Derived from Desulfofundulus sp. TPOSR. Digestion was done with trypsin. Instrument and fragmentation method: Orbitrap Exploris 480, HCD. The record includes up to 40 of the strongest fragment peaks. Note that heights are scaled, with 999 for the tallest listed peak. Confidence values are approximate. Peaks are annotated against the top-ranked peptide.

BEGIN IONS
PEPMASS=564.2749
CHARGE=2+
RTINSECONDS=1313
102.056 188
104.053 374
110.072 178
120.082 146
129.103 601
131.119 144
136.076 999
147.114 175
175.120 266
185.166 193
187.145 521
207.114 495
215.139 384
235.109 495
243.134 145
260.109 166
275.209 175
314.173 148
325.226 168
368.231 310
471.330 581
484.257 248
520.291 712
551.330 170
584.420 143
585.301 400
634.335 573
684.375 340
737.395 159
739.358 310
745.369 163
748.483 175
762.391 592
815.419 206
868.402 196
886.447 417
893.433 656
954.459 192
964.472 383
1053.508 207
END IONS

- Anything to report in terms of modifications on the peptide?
  No modification to report.

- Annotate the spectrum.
  175.120: y(1)
520.291: y(4)
634.335: y(5)
762.391: y(6)
893.433: y(7)
964.472: y(8)
235.109: b(2)
745.369: y(6)-NH3
207.114: a(2)
260.109: internal-MQ
104.053: Imm-M
120.082: Imm-F
136.076: Imm-Y

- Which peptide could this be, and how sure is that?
  YAMQNPTFR [strong]

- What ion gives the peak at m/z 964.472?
  You are looking at y(8) at m/z 964.472, which corresponds to the last 8 residues (AMQNPTFR), charge 1+.

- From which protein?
  serine-type D-Ala-D-Ala carboxypeptidase (SAMN02745219_00621, A0A1M6CBR9, Desulfofundulus thermosubterraneus), residues 173 to 181.

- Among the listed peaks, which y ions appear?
  y1, y4, y5, y6, y7 and y8.